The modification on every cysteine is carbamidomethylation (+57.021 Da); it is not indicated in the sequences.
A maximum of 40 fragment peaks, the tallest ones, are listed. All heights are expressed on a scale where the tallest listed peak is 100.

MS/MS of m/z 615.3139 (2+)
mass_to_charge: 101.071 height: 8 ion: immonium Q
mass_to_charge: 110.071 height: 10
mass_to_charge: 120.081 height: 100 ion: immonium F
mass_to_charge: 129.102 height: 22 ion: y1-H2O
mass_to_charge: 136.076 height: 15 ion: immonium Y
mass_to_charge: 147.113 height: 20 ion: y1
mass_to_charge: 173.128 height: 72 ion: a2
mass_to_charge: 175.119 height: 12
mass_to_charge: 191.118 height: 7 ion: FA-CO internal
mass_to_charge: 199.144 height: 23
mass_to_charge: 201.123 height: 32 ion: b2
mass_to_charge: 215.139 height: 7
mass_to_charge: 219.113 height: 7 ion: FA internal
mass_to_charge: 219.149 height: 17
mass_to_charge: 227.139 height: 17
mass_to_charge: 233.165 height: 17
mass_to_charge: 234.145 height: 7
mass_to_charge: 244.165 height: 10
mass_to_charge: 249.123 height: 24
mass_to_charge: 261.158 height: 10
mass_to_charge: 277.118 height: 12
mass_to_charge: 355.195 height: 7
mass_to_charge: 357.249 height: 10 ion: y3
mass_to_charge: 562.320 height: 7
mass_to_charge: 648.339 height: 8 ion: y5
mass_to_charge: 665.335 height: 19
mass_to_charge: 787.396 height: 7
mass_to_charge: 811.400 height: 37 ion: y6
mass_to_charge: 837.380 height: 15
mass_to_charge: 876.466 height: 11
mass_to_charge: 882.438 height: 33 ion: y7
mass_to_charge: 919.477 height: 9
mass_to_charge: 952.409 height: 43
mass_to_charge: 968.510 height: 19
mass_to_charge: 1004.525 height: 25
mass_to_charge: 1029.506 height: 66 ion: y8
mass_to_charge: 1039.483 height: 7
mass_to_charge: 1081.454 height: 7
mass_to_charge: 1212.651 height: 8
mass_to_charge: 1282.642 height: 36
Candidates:
1. TVFAYQM(+31.99)PLK, very likely, 90%
Mods: dioxidation on M7
Calculated mass: 1228.6162 Da
Mass error: -2.4 ppm
Intensity explained: 53%
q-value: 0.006
Precursor neutral mass: 1228.613 Da

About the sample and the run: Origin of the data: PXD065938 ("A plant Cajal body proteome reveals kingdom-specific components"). The analysed material came from Nicotiana benthamiana. Experimental condition: material: leaf nuclear fractions and isolated Cajal bodies; extract: fluorescence-activated sorted nuclei and particles, crosslink reversed; method: label-free, Orbitrap Exploris 480, top20 HCD; pooled peak list. For digestion, trypsin was used. The software merged each recognised isotope cluster into one peak at charge 1.